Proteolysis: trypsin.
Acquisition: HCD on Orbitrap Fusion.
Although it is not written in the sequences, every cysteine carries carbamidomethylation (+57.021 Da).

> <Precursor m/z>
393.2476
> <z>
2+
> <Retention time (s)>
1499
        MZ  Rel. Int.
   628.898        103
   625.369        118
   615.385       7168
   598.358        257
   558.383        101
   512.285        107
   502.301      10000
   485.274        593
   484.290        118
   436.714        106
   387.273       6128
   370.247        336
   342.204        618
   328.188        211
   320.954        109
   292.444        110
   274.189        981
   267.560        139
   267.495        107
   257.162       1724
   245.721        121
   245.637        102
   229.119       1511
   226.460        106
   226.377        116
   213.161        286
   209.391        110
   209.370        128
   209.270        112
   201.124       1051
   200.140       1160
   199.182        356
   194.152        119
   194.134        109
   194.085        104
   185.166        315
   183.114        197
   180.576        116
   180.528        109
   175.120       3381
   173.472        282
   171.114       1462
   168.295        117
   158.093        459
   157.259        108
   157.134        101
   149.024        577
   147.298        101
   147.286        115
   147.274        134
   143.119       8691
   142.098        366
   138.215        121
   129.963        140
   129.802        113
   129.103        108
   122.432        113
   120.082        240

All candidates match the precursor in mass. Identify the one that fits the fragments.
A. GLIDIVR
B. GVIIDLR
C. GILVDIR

Answer A: GLIDIVR.

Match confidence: 98%
Annotated peaks:
* 175.120 = y_1
* 274.189 = y_2
* 387.273 = y_3
* 502.301 = y_4
* 615.385 = y_5
* 171.114 = b_2
* 158.093 = y_1-NH3
* 257.162 = y_2-NH3
* 370.247 = y_3-NH3
* 484.290 = y_4-H2O
* 485.274 = y_4-NH3
* 598.358 = y_5-NH3
* 143.119 = a_2
* 185.166 = internal IV-CO
* 201.124 = internal ID-CO
* 213.161 = internal IV
* 229.119 = internal ID
* 328.188 = internal DIV
* 342.204 = internal LID